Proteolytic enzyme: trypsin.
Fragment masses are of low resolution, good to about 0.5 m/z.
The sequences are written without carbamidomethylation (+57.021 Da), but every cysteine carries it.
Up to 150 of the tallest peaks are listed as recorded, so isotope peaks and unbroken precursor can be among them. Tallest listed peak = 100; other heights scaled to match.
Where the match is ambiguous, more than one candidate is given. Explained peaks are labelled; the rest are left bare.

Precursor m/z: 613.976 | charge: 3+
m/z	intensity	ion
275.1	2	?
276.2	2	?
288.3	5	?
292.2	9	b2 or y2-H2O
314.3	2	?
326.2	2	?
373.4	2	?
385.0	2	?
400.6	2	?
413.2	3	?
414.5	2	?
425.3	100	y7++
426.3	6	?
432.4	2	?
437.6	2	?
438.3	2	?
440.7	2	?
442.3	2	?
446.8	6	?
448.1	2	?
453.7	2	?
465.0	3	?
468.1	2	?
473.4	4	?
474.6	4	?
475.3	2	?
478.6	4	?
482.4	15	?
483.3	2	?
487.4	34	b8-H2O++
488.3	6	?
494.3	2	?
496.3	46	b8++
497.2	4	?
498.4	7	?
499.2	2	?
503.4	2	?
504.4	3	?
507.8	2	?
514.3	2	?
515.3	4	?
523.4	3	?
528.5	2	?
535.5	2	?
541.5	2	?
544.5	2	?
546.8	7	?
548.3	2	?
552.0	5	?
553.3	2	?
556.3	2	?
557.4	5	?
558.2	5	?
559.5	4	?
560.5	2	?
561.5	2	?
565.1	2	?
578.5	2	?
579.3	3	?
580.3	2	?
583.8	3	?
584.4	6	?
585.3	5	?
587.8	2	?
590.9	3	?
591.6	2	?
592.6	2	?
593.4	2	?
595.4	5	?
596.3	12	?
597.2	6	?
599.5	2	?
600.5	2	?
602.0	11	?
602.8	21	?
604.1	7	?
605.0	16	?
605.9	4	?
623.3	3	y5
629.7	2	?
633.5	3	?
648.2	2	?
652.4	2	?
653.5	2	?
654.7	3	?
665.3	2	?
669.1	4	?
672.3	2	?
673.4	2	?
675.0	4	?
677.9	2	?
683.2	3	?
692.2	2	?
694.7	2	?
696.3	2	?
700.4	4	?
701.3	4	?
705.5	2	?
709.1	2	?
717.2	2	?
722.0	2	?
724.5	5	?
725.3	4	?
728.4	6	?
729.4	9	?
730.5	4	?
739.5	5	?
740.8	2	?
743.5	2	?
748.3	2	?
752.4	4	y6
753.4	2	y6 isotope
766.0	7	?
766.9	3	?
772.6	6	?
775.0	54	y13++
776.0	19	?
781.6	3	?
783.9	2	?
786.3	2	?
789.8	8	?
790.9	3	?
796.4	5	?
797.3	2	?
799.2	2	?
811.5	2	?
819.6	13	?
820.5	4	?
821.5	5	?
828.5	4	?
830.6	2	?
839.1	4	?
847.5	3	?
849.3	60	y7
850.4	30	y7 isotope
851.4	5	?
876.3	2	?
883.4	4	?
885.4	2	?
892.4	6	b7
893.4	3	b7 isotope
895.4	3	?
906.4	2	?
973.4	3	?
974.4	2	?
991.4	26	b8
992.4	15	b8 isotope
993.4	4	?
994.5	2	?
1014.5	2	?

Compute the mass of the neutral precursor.
From (m/z − 1.00728) × 3 we get 1838.906 Da.

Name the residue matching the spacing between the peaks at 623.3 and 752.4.
gap=129.1; residue=glutamate (E); residue mass=129.0

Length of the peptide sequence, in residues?
Number of residues: 15.

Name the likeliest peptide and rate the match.
YQTVRDEVPEEALYK
Match probability: 99%

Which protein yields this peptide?
Calcium-transporting ATPase (CGI_10023684, K1QZU8), residues 537 to 551 (other genes whose proteins hold it: 1).